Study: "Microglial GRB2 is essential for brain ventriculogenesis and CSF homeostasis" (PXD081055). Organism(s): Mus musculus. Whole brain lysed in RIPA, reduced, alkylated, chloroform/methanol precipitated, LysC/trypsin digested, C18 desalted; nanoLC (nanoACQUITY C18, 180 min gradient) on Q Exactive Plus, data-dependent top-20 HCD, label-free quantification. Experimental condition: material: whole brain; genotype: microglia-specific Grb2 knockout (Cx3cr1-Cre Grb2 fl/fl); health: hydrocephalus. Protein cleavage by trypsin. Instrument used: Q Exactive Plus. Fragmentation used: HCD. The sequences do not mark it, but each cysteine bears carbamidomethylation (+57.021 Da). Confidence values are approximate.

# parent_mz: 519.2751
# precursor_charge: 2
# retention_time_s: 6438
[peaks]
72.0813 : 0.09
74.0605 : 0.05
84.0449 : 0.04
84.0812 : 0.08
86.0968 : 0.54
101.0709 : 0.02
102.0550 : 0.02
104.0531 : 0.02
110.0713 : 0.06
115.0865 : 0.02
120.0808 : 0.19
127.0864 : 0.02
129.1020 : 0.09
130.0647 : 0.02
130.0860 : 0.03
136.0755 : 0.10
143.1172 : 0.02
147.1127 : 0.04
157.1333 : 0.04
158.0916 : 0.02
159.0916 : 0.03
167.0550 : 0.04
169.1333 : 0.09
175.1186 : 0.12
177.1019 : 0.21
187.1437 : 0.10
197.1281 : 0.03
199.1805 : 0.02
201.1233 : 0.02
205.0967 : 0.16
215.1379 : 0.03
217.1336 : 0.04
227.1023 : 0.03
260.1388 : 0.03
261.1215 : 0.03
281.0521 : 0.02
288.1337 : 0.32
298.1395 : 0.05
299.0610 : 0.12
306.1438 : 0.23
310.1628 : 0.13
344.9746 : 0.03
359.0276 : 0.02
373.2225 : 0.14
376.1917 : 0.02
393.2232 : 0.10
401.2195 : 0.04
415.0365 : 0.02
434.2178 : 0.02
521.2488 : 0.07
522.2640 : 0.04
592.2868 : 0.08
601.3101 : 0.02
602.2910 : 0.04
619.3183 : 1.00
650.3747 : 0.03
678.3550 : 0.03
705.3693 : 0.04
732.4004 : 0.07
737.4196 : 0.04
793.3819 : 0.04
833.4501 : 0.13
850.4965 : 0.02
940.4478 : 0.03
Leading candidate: GFTIPEAFR
Confidence: 99%
Intensity explained: 69% | Bond coverage: 6 of 8 | Source protein: Chloride intracellular channel protein 1 (Clic1, Q9Z1Q5) | Organism: Mus musculus | Order not fixed by the main ion series: G1-F2, A7-F8
Fragment matches:
175.1186: y(1)
393.2232: y(3)
522.2640: y(4)
619.3183: y(5)
310.1628: y(5)++
732.4004: y(6)
833.4501: y(7)
205.0967: b(2)
306.1438: b(3)
158.0916: y(1)-NH3
601.3101: y(5)-H2O
602.2910: y(5)-NH3
288.1337: b(3)-H2O
401.2195: b(4)-H2O
177.1019: a(2)
187.1437: int. TI-CO
197.1281: int. TI-H2O
215.1379: int. TI
227.1023: int. PE
298.1395: int. PEA
74.0605: immonium T
84.0449: immonium E-H2O
86.0968: immonium L/I
102.0550: immonium E
120.0808: immonium F